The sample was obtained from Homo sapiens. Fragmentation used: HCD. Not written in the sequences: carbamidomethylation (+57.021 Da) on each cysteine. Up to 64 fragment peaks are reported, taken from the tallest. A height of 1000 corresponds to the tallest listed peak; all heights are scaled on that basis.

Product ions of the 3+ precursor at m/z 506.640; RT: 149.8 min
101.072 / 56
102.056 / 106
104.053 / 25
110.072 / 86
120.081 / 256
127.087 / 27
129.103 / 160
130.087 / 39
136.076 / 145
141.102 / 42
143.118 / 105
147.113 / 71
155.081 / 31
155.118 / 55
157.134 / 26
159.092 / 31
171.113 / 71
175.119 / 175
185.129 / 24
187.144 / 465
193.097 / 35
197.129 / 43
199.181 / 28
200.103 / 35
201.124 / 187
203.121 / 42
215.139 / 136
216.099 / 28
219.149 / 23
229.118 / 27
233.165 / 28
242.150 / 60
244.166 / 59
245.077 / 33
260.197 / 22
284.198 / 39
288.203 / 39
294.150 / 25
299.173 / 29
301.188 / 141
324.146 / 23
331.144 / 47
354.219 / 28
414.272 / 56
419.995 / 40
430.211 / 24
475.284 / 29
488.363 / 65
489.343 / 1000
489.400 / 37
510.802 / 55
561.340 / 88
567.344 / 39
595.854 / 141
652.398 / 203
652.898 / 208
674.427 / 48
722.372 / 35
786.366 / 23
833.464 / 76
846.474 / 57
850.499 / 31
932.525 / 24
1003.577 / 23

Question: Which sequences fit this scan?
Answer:
1. TLLGLAVGSYLVRR: 90%

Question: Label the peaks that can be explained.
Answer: 175.119 (y1), 850.499 (y7), 475.284 (y8^2), 510.802 (y9^2), 567.344 (y10^2), 595.854 (y11^2), 652.398 (y12^2), 215.139 (b2), 833.464 (y7-NH3), 932.525 (y8-NH3), 1003.577 (y9-NH3), 197.129 (b2-H2O), 187.144 (a2), 242.150 (int. GLA), 284.198 (int. LLG), 136.076 (immonium Y), 652.898 (y12^2 M+1)

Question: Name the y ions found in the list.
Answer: y1, y7, y8, y9, y10, y11 and y12.